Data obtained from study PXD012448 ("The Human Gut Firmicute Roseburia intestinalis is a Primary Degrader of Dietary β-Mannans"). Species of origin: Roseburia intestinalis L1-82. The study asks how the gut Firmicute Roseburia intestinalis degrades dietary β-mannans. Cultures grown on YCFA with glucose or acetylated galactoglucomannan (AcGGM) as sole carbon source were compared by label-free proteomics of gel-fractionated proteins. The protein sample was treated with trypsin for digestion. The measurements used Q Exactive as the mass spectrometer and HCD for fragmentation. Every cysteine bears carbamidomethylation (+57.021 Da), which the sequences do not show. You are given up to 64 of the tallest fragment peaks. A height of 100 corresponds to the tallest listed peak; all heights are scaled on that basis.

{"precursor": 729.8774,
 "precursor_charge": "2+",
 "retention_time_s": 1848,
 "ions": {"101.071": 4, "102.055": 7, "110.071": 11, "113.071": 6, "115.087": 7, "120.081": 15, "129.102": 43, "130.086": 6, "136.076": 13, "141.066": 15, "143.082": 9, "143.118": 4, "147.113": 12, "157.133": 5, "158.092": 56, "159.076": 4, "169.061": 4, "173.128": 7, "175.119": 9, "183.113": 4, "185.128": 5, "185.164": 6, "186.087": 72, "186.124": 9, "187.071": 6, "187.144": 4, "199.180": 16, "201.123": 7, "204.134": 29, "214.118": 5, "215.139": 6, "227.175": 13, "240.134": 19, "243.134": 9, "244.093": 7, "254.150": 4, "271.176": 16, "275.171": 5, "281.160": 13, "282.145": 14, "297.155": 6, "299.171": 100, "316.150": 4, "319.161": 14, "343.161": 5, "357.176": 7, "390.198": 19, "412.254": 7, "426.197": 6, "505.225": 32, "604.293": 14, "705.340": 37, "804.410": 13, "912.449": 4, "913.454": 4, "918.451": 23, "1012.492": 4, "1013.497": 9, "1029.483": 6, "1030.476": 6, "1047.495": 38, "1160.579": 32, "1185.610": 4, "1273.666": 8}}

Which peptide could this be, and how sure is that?
NALLENVTVDAN[Deamidated]GK - very strong

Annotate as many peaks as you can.
147.113 [y1 +K], 204.134 [y2 +G], 319.161 [y3 +N[Deamidated]], 390.198 [y4 +A], 505.225 [y5 +D], 604.293 [y6 +V], 705.340 [y7 +T], 804.410 [y8 +V], 918.451 [y9 +N], 1047.495 [y10 +E], 1160.579 [y11 +L], 1273.666 [y12 +L], 186.087 [b2 +NA], 299.171 [b3 +L], 412.254 [b4 +L], 129.102 [y1-H2O], 130.086 [y1-NH3], 186.124 [y2-H2O], 1029.483 [y10-H2O], 1030.476 [y10-NH3], 169.061 [b2-NH3], 281.160 [b3-H2O], 282.145 [b3-NH3], 158.092 [a2], 271.176 [a3], 157.133 [int AL-CO], 159.076 [int DA-CO], 173.128 [int VT-CO], 183.113 [int VT-H2O], 185.128 [int AL], 187.071 [int DA], 199.180 [int LL-CO], 201.123 [int VT], 214.118 [int NV], 215.139 [int LE-CO], 227.175 [int LL], 243.134 [int LE], 244.093 [int EN], 316.150 [int TVD], 343.161 [int ENV], 357.176 [int LEN], 102.055 [immonium E]

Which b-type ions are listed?
b2, b3 and b4.

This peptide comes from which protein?
Phosphoenolpyruvate carboxykinase (ATP) (pckA, C7GDF5), residues 301 to 314.